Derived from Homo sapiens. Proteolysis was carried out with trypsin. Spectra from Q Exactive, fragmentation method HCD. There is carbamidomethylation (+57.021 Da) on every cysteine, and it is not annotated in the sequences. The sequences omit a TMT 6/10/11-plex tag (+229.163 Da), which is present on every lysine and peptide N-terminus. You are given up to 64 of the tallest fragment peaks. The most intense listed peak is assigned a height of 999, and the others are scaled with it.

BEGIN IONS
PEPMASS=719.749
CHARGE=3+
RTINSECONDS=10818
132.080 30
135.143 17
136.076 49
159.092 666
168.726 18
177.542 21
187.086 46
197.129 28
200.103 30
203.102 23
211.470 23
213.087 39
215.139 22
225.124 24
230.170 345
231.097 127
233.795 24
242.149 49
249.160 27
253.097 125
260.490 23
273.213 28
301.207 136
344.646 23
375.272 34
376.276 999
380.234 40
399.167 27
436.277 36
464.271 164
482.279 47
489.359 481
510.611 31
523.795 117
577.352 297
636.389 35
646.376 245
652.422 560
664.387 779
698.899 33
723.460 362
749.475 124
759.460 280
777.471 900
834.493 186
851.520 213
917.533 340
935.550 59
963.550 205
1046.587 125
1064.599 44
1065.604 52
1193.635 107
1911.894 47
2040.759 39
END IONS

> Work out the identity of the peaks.
y1 +K at 376.28, y2 +I at 489.36, y3 +Y at 652.42, y4 +A at 723.46, y5 +Q at 851.52, b1 +A at 301.21, b2 +Y at 464.27, b3 +L at 577.35, b4 +S at 664.39, b5 +I at 777.47, b6 +W at 963.55, b7 +T at 1064.60, b8 +E at 1193.64, y5-17 at 834.49, b4-18 at 646.38, b5-18 at 759.46, b7-18 at 1046.59, a1 at 273.21, a2 at 436.28, a4 at 636.39, a5 at 749.48, a6 at 935.55, QA internal at 200.10, TE-28 internal at 203.10, TE-18 internal at 213.09, TE internal at 231.10, LQ internal at 242.15, Imm-Y at 136.08, Imm-W at 159.09, intact tag at 230.17, b7 isotope at 1065.60

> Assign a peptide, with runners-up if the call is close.
AYLSIWTELQAYIK (very strong)

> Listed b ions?
b1, b2, b3, b4, b5, b6, b7 and b8.

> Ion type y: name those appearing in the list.
y1, y2, y3, y4 and y5.

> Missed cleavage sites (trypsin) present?
No site was missed.

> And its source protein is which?
Adenylyl cyclase-associated protein 1 (CAP1, Q01518), residues 185 to 198.